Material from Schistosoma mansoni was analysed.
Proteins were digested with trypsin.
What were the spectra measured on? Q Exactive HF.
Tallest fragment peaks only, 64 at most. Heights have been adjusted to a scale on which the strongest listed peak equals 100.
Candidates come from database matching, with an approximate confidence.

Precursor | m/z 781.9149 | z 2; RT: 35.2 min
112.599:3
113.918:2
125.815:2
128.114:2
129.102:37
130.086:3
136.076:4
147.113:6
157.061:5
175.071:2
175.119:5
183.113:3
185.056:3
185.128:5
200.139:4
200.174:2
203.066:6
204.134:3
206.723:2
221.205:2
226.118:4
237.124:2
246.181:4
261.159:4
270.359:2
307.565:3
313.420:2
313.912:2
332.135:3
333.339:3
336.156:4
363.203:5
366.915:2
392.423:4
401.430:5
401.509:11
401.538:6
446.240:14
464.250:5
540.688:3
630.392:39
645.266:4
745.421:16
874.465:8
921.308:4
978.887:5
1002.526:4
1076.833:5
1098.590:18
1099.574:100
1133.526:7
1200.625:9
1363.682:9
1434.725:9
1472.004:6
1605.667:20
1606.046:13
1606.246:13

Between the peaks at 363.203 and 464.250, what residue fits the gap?
Spacing 101.047 -> threonine (T), residue mass 101.048.

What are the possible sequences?
1) KAYTPQEN[+0.9840]ALATVR | probable

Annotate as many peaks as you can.
y1 175.12 | y6 630.39 | y7 745.42 | y8 874.47 | y9 1002.53 | y10 1099.57 | y11 1200.63 | y12 1363.68 | y13 1434.73 | b2 200.14 | b3 363.20 | b4 464.25 | b2-17 183.11 | b4-18 446.24 | internal AL 185.13 | internal PQ 226.12 | internal AYT 336.16 | Imm-Y 136.08

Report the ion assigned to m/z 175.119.
Peak at m/z 175.119, assigned y1: the last residue (R), charge 1+.